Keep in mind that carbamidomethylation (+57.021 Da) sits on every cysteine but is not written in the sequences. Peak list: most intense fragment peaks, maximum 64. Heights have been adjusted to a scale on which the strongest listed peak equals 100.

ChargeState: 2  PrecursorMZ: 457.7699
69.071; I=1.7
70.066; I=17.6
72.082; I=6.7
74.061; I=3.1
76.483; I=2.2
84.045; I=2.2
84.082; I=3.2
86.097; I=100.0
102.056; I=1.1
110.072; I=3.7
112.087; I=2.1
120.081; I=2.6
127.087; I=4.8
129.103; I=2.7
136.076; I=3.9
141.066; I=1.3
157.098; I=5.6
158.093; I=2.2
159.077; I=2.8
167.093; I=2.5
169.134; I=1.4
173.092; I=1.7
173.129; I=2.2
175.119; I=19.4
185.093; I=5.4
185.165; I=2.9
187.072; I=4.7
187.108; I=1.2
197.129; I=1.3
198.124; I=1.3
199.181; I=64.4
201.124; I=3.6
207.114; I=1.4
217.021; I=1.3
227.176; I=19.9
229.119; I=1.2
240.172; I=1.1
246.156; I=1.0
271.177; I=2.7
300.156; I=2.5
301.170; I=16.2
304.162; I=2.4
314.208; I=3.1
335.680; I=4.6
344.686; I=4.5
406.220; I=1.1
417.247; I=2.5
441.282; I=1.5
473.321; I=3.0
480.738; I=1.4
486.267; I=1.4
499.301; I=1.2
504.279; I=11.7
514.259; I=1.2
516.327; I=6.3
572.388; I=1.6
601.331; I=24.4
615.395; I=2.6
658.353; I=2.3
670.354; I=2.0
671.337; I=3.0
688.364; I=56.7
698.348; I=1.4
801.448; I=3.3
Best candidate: LISPSIER - almost certain
Elemental formula: C40H71N11O13; Monoisotopic mass: 913.5233 Da; Precursor error: +2.1 ppm; Share of listed intensity explained: 81%; Bond coverage: 7 of 7; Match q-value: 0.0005; Measured neutral mass: 913.525 Da; Order not shown by the fragments: none
Fragment matches: 175.119 (y1), 304.162 (y2), 417.247 (y3), 504.279 (y4), 601.331 (y5), 301.170 (y5++), 688.364 (y6), 344.686 (y6++), 801.448 (y7), 227.176 (b2), 314.208 (b3), 158.093 (y1-NH3), 486.267 (y4-H2O), 670.354 (y6-H2O), 671.337 (y6-NH3), 335.680 (y6-H2O++), 199.181 (a2), 157.098 (internal SP-CO), 173.129 (internal IS-CO), 185.093 (internal SP), 201.124 (internal IS), 70.066 (imm. P), 84.045 (imm. E-H2O), 86.097 (imm. L/I), 102.056 (imm. E), 112.087 (imm. R-NH3)

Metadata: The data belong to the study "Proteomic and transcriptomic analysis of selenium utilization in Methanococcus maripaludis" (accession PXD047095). In terms of species, the sample is from Methanococcus maripaludis. Sample details: strain: JJ (DSM 2067); genome: CP026606; material: cells; medium: McSe medium. Proteins were cut into peptides with trypsin. Fragmentation: HCD; instrument: Q Exactive.